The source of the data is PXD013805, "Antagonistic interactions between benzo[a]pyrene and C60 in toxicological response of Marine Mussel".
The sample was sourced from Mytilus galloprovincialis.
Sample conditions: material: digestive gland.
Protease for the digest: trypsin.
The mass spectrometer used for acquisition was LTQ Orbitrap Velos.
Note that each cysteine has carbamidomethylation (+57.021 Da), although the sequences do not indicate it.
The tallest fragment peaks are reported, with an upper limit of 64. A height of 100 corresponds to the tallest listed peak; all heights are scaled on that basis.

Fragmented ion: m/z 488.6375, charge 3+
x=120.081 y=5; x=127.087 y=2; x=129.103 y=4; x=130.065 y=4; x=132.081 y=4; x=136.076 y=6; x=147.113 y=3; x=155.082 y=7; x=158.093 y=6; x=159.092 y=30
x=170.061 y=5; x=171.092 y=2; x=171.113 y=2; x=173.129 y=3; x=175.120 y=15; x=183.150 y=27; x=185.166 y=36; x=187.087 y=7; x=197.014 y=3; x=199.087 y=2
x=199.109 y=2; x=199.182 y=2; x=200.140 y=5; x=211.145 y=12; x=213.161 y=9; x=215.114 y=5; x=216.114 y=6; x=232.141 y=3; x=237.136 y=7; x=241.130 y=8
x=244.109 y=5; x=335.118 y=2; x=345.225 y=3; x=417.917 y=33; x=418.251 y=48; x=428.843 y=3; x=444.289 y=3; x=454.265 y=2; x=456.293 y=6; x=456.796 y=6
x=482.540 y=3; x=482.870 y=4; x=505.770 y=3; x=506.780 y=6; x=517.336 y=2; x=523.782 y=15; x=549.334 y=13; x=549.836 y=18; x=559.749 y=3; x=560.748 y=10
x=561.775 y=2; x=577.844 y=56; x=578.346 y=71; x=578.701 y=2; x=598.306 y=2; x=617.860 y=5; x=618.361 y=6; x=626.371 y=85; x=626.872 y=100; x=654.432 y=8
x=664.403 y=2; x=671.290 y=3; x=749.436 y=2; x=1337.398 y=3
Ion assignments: 175.120 y_1 +R | 232.141 y_2 +G | 345.225 y_3 +I | 444.289 y_4 +V | 654.432 y_6 +PI | 456.293 y_8^2+ +TR | 549.334 y_9^2+ +W | 577.844 y_10^2+ +G | 626.371 y_11^2+ +P | 417.917 y_11^3+ | 213.161 b_2 +LV | 454.265 b_8^2+ | 158.093 y_1-17 | 215.114 y_2-17 | 617.860 y_11-17^2+ | 185.166 a_2 | 159.092 imm. W | 418.251 y_11^3+ isotope | 456.796 y_8^2+ isotope | 549.836 y_9^2+ isotope | 578.346 y_10^2+ isotope | 618.361 y_11-17^2+ isotope | 626.872 y_11^2+ isotope
Peptide candidates:
1. LVPGWTRPIVIGR, 0.99
Matched intensity: 74%
Backbone bonds with an ion: 10 of 12
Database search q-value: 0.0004
Measured neutral mass: 1462.891 Da
Residues the ladder does not order: L1-V2, T6-R7